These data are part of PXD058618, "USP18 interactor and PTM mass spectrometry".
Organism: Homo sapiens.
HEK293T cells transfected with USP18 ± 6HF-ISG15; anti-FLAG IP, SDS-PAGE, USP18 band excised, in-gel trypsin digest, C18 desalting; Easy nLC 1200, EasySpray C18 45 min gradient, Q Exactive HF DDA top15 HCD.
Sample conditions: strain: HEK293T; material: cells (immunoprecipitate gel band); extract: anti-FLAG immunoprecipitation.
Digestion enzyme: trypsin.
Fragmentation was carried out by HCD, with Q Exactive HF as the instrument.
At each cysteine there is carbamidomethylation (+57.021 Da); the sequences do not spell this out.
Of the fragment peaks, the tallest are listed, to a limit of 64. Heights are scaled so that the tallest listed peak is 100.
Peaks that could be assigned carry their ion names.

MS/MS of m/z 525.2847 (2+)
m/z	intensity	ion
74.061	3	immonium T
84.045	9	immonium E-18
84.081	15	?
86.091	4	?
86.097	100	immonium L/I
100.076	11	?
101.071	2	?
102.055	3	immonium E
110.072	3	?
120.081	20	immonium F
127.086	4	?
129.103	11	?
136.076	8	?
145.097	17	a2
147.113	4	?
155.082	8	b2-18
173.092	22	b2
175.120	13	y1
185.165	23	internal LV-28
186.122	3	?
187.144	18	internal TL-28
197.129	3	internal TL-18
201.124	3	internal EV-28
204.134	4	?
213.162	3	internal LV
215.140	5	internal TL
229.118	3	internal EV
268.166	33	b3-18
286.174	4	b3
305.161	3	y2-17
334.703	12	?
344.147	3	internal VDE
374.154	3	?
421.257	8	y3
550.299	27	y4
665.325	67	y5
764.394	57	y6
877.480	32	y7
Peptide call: ATLVDEVFR
Conf.: confident
Matched intensity: 85%
Cleavages seen: 6 of 8
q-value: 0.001
From protein: Replication protein A 32 kDa subunit (RPA2, P15927)
Measured neutral mass: 1048.555 Da
Residues whose order the peaks leave open: A1-T2, V7-F8